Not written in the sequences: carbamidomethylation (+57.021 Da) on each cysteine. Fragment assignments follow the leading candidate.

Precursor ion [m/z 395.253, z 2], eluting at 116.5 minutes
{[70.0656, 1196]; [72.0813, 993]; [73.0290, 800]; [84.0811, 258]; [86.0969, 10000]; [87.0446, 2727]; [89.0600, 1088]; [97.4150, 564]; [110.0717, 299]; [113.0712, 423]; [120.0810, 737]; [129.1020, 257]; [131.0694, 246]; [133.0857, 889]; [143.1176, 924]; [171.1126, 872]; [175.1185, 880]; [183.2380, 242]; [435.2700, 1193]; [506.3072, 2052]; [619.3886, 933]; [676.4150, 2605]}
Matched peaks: 175.12 (y(1)+); 435.27 (y(3)+); 506.31 (y(4)+); 619.39 (y(5)+); 171.11 (b(2)+); 143.12 (a(2)+); 86.10 (immonium L/I); 120.08 (immonium F)
Ranked matches: {"GILAIFR": "55%", "LGLAFLR": "20%"}
Another sequence also explains some of the peaks.
Measured neutral mass: 788.491 Da

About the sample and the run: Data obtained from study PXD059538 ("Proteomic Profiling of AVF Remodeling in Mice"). Organism: Mus musculus. Sample conditions: material: inferior vena cava tissue; time: postoperative day 7. Enzymatic digestion was performed using trypsin. Instrument used: Q Exactive HF.